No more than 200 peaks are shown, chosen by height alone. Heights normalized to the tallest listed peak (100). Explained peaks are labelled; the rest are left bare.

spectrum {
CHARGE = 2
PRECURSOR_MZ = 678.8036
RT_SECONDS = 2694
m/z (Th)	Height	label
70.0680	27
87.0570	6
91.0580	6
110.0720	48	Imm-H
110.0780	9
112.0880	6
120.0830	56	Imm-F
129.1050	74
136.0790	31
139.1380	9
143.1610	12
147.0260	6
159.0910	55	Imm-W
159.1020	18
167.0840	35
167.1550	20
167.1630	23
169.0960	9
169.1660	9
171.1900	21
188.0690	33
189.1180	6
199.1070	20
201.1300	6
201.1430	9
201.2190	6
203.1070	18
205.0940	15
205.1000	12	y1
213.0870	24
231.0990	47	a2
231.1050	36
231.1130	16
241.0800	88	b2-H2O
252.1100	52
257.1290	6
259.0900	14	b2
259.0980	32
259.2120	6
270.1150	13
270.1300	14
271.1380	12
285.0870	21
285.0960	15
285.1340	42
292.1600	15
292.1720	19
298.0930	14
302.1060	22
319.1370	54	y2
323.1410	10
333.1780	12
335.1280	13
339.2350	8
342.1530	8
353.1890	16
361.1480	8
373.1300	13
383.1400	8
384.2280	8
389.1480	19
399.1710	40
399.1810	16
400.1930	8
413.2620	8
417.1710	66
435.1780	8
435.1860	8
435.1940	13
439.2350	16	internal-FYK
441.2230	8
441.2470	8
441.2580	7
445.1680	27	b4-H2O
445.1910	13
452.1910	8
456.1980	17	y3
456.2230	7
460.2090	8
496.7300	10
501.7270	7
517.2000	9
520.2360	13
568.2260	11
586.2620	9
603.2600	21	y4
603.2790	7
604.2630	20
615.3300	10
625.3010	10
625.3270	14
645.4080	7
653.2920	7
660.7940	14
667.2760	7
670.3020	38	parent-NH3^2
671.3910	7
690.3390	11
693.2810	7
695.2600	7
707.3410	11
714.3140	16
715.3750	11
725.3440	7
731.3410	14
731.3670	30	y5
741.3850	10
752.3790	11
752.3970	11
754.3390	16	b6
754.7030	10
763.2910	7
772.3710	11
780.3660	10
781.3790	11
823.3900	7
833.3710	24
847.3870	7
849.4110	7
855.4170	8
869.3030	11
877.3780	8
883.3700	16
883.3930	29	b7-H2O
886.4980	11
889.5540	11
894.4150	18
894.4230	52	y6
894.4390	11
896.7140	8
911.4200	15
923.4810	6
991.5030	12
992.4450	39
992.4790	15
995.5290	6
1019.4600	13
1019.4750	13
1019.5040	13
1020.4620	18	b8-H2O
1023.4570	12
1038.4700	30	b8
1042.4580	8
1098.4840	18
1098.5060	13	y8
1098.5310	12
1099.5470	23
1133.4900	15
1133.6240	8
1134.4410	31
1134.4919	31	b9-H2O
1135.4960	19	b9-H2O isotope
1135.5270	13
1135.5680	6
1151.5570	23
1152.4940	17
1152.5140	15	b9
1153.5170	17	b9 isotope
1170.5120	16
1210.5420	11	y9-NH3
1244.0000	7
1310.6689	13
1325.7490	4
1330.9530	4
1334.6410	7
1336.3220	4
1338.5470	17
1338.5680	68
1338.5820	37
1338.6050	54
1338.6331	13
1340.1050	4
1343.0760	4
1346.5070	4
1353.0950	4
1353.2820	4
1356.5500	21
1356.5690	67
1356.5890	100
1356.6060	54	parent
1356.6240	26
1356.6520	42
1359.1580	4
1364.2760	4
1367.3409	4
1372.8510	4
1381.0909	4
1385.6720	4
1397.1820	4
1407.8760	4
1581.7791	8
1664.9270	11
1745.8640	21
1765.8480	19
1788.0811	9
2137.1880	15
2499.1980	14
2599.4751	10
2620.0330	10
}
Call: EEGFYKFHNW
Chance of being right: 0.99
PTMs: none | Monoisotopic mass: 1355.5935 Da | Precursor error: -0.6 ppm | Bond coverage: 7 of 9 | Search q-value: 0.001 | Protein: Dolichyl-diphosphooligosaccharide--protein glycosyltransferase subunit STT3A (STT3A, P46977) | Protein positions: 62-71 | Neutral mass: 1355.593 Da | Residues the ladder does not order: G3-F4

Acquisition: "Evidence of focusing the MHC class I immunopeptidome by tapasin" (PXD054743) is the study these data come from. The analysed material came from Homo sapiens. Conditions of this sample: strain: LCL 721.220; material: B-lymphoblast cell line; genotype: HLA-B*44:02 with tapasin; extract: MHC class I immunoaffinity purified peptides, acid eluted; fraction: 2. The peptides were measured without protease digestion. MS used: TripleTOF 5600.